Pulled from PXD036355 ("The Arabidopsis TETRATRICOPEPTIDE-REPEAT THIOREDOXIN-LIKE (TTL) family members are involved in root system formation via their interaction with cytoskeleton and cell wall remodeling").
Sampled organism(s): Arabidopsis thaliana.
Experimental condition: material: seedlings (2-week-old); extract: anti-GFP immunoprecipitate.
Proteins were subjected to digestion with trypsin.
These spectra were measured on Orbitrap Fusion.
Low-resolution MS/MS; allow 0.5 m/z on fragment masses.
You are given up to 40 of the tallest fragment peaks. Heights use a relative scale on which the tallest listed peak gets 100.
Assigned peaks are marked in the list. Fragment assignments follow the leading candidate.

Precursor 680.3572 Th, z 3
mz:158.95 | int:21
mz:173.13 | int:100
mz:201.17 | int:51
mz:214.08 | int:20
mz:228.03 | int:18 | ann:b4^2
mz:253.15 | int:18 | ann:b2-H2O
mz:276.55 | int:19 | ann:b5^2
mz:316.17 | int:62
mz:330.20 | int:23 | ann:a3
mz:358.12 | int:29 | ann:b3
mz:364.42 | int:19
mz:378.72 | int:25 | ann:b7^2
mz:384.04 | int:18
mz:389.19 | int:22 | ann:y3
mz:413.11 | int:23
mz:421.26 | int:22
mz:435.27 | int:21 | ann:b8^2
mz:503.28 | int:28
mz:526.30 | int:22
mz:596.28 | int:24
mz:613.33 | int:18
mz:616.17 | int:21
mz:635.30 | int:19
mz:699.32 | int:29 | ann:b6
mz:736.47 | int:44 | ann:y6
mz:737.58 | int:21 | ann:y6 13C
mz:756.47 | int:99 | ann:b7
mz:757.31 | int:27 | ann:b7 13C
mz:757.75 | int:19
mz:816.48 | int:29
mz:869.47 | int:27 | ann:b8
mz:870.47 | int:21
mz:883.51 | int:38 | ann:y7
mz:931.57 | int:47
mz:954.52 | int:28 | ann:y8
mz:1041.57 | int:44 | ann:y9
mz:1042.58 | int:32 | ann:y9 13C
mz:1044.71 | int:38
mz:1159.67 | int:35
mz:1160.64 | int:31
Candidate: RNSPPFGLESAFSFILEK (99%)
Modifications: none
Molecular formula: C95H143N23O27
Monoisotopic mass: 2038.0524 Da
Precursor error: -1.3 ppm
Matched intensity: 45%
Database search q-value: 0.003
Species: Arabidopsis thaliana
Precursor neutral mass: 2038.050 Da
Order not shown by the fragments: R1-S3, S13-I15, L16-K18